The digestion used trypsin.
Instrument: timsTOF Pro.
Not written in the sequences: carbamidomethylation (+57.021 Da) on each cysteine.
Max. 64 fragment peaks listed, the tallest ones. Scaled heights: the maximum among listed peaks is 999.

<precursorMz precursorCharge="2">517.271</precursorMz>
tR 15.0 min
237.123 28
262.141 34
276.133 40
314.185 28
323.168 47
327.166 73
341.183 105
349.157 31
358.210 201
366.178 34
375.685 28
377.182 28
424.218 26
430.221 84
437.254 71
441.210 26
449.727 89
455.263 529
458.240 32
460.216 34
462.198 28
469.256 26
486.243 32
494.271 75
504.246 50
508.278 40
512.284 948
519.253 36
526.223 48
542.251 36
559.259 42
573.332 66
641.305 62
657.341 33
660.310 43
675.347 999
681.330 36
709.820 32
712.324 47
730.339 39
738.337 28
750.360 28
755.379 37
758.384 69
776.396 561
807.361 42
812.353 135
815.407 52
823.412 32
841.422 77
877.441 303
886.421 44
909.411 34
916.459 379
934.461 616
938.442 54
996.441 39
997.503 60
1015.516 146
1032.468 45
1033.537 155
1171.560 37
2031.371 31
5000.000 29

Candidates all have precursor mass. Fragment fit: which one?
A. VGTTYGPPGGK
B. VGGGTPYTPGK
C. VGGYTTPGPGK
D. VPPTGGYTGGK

Result: A, VGTTYGPPGGK. Matched b and y ion counts: 7 for A, 2 for B, 5 for C and 1 for D.

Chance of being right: 0.99
Fragment assignments: 341.183 (b4-H2O), 358.210 (y4), 430.221 (y9-H2O²⁺), 455.263 (y5), 504.246 (b5-H2O), 512.284 (y6), 675.347 (y7), 755.379 (b8-H2O), 758.384 (y8-H2O), 776.396 (y8), 877.441 (y9), 916.459 (y10-H2O), 934.461 (y10), 1033.537 (prec)